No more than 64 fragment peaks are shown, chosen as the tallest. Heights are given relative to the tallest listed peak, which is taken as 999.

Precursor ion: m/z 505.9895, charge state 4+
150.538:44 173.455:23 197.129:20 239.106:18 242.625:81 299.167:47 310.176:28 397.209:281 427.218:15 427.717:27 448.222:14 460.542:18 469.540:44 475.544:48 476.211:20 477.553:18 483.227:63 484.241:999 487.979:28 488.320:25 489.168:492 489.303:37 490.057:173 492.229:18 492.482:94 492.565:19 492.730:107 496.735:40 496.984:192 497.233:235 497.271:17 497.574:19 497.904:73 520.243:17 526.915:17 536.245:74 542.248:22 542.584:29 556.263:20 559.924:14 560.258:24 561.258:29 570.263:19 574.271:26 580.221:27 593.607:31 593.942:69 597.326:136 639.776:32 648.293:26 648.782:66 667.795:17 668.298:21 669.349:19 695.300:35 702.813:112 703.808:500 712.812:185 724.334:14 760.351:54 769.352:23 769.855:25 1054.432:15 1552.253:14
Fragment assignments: y2 +YK = 310.176 | y3 +S = 397.209 | y4 +S = 484.241 | y4++ = 242.625 | y5 +I = 597.326 | y5++ = 299.167 | y7++ +EQ = 427.717 | y11++ = 667.795 | y12++ +I = 724.334 | b5 = 574.271 | b9 = 1054.432 | b4-H2O = 427.218 | b5-H2O = 556.263 | b6-H2O = 669.349 | y11++ isotope = 668.298
Rank 1: ELTTEIDNNIEQISSYK with an aluminium ion in place of three protons (+23.958 Da); the site is not settled, 90%
Protein: Keratin, type I cytoskeletal 10 (KRT10, P13645); Species: Homo sapiens; Neutral mass: 2019.929 Da

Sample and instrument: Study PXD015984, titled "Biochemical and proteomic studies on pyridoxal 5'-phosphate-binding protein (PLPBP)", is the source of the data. Sample: Homo sapiens. Structural study of the conserved pyridoxal 5'-phosphate-binding protein (PLPBP, PROSC) using cross-linking mass spectrometry. The protein was cross-linked with DSSO at two ratios, and the dimer and monomer forms were analysed by EThcD or MS3-based acquisition. Experimental condition: treatment: DSSO cross-linking. The protease used was trypsin. Recorded with CID fragmentation (instrument: Orbitrap Fusion ETD).